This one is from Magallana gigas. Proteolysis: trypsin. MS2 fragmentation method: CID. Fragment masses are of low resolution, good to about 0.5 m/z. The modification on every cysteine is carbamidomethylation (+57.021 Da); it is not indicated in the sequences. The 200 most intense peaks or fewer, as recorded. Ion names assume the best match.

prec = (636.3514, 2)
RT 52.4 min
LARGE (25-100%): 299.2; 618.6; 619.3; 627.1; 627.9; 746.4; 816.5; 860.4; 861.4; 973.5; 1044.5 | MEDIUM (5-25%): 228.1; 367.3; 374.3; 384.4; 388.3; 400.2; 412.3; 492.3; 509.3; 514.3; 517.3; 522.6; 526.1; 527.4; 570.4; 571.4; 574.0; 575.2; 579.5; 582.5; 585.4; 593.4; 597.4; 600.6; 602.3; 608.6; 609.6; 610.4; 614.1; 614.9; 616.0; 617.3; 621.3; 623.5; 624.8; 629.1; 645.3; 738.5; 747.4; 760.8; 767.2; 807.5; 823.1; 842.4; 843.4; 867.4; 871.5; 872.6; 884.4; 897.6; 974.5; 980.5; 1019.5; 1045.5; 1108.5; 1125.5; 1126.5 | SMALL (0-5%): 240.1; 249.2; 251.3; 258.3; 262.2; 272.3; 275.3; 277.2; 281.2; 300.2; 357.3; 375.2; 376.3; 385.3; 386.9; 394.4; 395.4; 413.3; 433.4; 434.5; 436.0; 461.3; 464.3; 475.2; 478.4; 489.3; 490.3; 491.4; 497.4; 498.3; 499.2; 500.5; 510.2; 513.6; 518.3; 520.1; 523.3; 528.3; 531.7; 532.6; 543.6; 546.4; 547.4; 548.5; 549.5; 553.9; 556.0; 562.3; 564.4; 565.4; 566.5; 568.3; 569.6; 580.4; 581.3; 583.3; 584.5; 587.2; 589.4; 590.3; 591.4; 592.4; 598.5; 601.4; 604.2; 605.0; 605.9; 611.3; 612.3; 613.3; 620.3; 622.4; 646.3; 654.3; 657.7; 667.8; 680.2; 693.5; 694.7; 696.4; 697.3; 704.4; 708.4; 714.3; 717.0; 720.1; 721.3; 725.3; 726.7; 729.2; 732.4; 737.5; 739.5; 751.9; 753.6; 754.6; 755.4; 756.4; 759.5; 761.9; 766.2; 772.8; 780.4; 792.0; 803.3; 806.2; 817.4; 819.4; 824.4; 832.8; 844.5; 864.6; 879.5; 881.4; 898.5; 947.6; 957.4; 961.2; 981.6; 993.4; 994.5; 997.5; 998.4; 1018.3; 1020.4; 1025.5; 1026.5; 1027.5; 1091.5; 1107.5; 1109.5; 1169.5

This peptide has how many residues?
Residues: 11.

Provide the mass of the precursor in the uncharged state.
Neutral mass: 1270.688 Da; formula: (m/z − 1.00728) × 2.

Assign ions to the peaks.
* 388.3 = y3 +LQK
* 517.3 = y4 +E
* 645.3 = y5 +Q
* 746.4 = y6 +T
* 860.4 = y7 +N
* 973.5 = y8 +L
* 1044.5 = y9 +A
* 228.1 = b2 +LN
* 299.2 = b3 +A
* 412.3 = b4 +L
* 997.5 = b9
* 1125.5 = b10 +Q
* 843.4 = y7-NH3
* 509.3 = b5-NH3
* 867.4 = b8-NH3
* 980.5 = b9-NH3
* 1108.5 = b10-NH3
* 627.1 = parent-H2O++
* 413.3 = b4 iso1
* 518.3 = y4 iso1
* 646.3 = y5 iso1
* 747.4 = y6 iso1
* 844.5 = y7-NH3 iso1
* 861.4 = y7 iso1
* 974.5 = y8 iso1
* 981.6 = b9-NH3 iso1
* 998.4 = b9 iso1
* 1045.5 = y9 iso1
* 1109.5 = b10-NH3 iso1
* 1126.5 = b10 iso1

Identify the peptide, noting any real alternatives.
LNALNTQELQK
Confidence: 99%